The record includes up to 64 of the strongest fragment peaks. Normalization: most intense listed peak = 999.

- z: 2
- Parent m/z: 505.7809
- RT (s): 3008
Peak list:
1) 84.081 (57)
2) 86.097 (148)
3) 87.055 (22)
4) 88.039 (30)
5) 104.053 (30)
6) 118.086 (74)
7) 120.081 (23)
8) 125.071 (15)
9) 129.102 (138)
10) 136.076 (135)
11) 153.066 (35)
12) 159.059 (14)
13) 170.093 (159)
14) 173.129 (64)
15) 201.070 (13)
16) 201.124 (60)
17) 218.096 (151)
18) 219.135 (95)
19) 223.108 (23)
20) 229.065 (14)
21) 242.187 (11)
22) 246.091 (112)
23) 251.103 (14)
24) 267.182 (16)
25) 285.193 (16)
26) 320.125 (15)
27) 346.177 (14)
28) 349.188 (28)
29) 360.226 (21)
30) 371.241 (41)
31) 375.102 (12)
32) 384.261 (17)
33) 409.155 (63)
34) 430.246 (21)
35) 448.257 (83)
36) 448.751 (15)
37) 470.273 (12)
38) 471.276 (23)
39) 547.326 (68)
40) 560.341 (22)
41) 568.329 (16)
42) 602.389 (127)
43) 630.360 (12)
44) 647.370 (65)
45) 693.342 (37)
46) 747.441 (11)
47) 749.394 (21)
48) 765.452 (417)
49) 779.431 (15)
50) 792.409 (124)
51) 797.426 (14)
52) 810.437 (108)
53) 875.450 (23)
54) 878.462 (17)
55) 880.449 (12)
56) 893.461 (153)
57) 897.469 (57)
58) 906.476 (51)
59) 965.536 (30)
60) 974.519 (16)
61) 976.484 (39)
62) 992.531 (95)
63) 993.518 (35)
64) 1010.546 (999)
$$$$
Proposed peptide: LSYSSLKNV [0.99]
Mods: none; Mass error: +2.8 ppm; Share of listed intensity explained: 20%; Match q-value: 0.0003; Protein: Interleukin-1 receptor accessory protein (IL1RAP, Q9NPH3); Protein positions: 562-570; Neutral mass: 1009.547 Da
Fragment ions: 118.086 [y1], 360.226 [y3], 560.341 [y5], 647.370 [y6], 810.437 [y7], 897.469 [y8], 201.124 [b2], 779.431 [b7], 880.449 [y8-NH3], 346.177 [b3-H2O], 173.129 [a2], 84.081 [Imm-K-NH3], 86.097 [Imm-L/I], 87.055 [Imm-N], 136.076 [Imm-Y]
Another precursor seems to contribute: NMYGKVVTV, charge 2, m/z 505.77; its peaks: 219.135 [y2], 246.091 [b2], 409.155 [b3], 602.389 [y6], 693.342 [b6], 765.452 [y7], 792.409 [b7], 893.461 [b8]

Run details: In terms of species, the sample is from Homo sapiens. Experimental condition: run type: fraction series; strain: SK-N-MC expressing HLA-A*02:01; material: cells; health: Ewing sarcoma; treatment: untreated; extract: HLA class I peptides (bb7.2 immunoprecipitation); fraction: 7. The peptides were measured without protease digestion. Measured on Orbitrap Fusion.